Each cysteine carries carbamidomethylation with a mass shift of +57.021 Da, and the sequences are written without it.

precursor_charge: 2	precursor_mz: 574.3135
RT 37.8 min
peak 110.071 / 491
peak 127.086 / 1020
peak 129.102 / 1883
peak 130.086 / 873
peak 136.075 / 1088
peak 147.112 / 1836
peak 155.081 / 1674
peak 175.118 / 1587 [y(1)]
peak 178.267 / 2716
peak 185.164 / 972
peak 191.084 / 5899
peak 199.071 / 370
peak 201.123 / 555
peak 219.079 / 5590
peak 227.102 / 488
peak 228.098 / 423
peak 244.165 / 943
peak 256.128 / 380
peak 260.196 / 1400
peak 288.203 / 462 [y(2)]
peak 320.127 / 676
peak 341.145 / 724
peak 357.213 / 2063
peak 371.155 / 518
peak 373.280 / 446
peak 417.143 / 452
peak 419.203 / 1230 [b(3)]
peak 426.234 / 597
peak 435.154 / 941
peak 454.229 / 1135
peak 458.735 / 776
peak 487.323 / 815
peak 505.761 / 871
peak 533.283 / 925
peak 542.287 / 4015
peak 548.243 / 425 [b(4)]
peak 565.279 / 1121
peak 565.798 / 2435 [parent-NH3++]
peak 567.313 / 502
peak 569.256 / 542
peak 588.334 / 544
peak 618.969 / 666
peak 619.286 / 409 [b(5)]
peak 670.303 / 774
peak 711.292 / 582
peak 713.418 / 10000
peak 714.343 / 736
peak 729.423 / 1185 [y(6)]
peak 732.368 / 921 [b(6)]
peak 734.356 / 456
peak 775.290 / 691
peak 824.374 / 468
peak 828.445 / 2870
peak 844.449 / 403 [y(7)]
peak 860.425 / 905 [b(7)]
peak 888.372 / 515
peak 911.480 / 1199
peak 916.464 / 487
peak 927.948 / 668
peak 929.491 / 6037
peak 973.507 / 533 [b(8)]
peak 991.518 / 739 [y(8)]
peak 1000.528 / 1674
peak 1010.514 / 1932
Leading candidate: RFDEAIQLR
Confidence: 0.90
Molecular formula: C50H82N16O15; Calculated mass: 1146.6146 Da; Error: -1.8 ppm; Cleavages seen: 8 of 8; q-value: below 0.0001; From protein: ATP-dependent 6-phosphofructokinase (PFKL, A0A096NIG0); Observed mass: 1146.612 Da; Order taken from the database: none
Another precursor seems to contribute: M(ox)ATDPENIIK (2+), giving 147.112: y(1), 219.079: b(2), 260.196: y(2), 320.127: b(3), 373.280: y(3), 435.154: b(4), 487.323: y(4), 713.418: y(6), 775.290: b(7), 828.445: y(7), 888.372: b(8), 929.491: y(8), 1000.528: y(9)

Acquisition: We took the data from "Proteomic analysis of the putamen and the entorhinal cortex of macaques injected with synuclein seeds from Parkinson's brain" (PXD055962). Sample conditions: organism: Papio (baboon). Proteins were cut into peptides with trypsin. Spectra were acquired by HCD fragmentation; the instrument was Orbitrap Fusion Lumos.